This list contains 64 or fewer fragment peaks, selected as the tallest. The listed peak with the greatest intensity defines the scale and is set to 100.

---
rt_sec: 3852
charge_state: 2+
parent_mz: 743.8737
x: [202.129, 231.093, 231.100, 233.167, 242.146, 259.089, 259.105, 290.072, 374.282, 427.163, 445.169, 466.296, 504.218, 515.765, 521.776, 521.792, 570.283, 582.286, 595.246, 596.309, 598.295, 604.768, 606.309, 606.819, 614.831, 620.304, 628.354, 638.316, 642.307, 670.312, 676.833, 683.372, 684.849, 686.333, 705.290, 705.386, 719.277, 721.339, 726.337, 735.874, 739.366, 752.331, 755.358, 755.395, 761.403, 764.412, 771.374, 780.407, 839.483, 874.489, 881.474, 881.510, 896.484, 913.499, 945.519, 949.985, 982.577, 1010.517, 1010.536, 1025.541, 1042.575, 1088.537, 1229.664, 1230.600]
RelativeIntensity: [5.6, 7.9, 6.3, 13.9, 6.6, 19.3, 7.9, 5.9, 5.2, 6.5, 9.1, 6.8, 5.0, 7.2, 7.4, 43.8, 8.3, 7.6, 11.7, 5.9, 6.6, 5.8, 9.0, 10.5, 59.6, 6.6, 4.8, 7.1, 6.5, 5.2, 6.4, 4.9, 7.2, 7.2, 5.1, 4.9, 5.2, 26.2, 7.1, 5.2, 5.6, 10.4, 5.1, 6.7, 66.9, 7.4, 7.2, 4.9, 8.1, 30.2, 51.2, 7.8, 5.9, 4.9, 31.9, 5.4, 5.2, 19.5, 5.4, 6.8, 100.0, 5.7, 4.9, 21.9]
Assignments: 761.403: y7 | 874.489: y8 +L | 945.519: y9 +A | 1042.575: y10 +P | 521.792: y10²⁺ | 614.831: y11²⁺ +W | 259.089: b2 +EE | 445.169: b3 +W | 726.337: b6 +PAL | 1025.541: y10-NH3 | 606.309: y11-NH3²⁺ | 427.163: b3-H2O | 595.246: b5-H2O | 231.100: a2
Interpretation: EEWPALGDSEILK (prob. 90%)
Modified residues: none; Chemical formula: C67H103N15O23; Calculated mass: 1485.7351 Da; Explained intensity: 49%; Cleavages seen: 5 of 12; Species: Homo sapiens

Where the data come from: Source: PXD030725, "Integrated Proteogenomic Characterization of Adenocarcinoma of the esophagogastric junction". Material from Homo sapiens was analysed. Experimental condition: material: esophagogastric junction tissue. For digestion, trypsin was used. The peptides were measured on autoflex.